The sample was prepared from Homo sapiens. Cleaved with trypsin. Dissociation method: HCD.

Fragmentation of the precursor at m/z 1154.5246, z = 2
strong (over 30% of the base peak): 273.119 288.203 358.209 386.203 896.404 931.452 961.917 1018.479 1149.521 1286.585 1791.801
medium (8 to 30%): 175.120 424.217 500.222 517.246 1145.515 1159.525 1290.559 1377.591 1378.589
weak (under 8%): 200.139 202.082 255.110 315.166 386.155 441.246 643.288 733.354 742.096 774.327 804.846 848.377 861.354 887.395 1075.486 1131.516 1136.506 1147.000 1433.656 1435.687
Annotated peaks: {"y1": 175.120, "internal SN": 202.082, "b3-H2O": 255.110, "b3": 273.119, "y2": 288.203, "internal SNI": 315.166, "a4": 358.209, "b4": 386.203, "b5-NH3": 500.222, "b5": 517.246, "internal PSSSFH": 643.288, "y6": 733.354, "y16-H2O++": 887.395, "y16++": 896.404, "y8": 931.452, "y17++": 961.917, "y9": 1018.479, "y19++": 1075.486, "y10-H2O": 1131.516, "prec-H2O++": 1145.515, "y10": 1149.521, "b11": 1159.525, "y11": 1286.585, "b12": 1290.559, "b13": 1377.591, "b13 M+1": 1378.589, "y12": 1433.656, "y16": 1791.801}
ID: ASNIMPSSSFHMSPTSNEDLR (almost certain, 99%)
Chemical formula: C95H150N28O35S2
Monoisotopic mass: 2307.0260 Da
Error: +3.8 ppm
Matched intensity: 92%
Bonds covered: 12 of 20
Source protein: Rab11 family-interacting protein 2 (RAB11FIP2, Q7L804)
Position in protein: 414-434
Organism: Homo sapiens
Precursor neutral mass: 2307.035 Da
Order not fixed by the main ion series: A1-S2, P6-S9, P14-T15, S16-D19